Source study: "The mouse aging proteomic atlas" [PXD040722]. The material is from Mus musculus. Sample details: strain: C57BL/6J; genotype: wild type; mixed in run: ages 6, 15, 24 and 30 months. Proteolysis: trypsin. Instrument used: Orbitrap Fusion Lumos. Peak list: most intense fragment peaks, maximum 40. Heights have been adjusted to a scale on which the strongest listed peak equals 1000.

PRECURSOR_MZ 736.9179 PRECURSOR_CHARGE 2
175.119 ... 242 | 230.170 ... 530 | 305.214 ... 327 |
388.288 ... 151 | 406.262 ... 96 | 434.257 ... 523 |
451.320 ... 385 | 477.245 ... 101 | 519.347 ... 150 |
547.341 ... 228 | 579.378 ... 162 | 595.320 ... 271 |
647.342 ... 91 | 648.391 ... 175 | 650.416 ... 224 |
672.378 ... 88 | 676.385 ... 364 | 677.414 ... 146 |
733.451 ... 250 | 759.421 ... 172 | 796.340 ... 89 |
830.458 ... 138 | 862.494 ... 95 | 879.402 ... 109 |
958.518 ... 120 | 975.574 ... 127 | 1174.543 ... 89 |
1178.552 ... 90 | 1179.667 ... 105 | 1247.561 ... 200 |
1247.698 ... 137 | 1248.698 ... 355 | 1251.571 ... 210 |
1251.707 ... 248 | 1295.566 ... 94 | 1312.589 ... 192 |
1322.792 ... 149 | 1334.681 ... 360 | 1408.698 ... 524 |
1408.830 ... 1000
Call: [TMTpro]-EIEM[Oxidation]AQK[TMTpro]
Confidence: 0.99
Lower-ranked matches: n/a
Modifications: a TMTpro tag on the N-terminus, oxidation on M4 and a TMTpro tag on K7; Elemental formula: C51[13C]14H111N11[15N]4O20S; Mass error: +0.7 ppm; Matched intensity: 39%; Bond coverage: 6 of 6; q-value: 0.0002; From protein: Focal adhesion kinase 1 (Ptk2, P34152); Protein positions: 982-988; Order not fixed by the main ion series: none
Peak labels: cleaved tag at 305.214; a1 at 406.262; b1 at 434.257; y1 at 451.320; a2 at 519.347; b2 at 547.341; y2 at 579.378; a3 at 648.391; y3 at 650.416; b3 at 676.385; y4-CH4SO at 733.451; b4-CH4SO at 759.421; b5-CH4SO at 830.458; y5-CH4SO at 862.494; b6-CH4SO at 958.518; y6-CH4SO at 975.574